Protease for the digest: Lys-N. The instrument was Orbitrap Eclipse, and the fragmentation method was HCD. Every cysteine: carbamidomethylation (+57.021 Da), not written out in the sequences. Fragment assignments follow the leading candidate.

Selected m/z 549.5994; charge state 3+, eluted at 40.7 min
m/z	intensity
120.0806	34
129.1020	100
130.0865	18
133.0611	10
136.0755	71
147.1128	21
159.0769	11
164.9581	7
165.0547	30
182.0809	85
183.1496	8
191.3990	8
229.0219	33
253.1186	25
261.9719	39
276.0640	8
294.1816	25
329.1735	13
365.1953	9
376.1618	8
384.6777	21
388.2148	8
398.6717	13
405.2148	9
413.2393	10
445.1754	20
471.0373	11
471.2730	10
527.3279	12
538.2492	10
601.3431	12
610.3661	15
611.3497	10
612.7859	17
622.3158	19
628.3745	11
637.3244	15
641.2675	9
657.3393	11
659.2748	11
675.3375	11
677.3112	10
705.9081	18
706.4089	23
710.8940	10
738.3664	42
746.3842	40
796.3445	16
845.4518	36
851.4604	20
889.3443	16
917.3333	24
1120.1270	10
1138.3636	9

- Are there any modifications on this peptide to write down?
  No, none.

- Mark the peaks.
  120.0806 [imm(F)] | 129.1020 [y(1)-18] | 130.0865 [y(1)-17] | 147.1128 [y(1)] | 294.1816 [y(2)] | 376.1618 [a(3)] | 398.6717 [b(7)(2+)] | 405.2148 [y(3)-18] | 538.2492 [y(4)] | 612.7859 [b(11)(2+)] | 622.3158 [y(11)(2+)] | 637.3244 [y(5)] | 641.2675 [b(6)-18] | 659.2748 [b(6)] | 677.3112 [b(12)(2+)] | 738.3664 [y(6)] | 796.3445 [b(7)] | 851.4604 [y(7)]

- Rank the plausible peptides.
  KDCPTGHLTVDEFK, probability 0.99

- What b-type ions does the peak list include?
  b6, b7, b11 and b12.

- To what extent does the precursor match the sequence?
  The theoretical value, m/z 549.5996, yields a relative error of -0.4 ppm.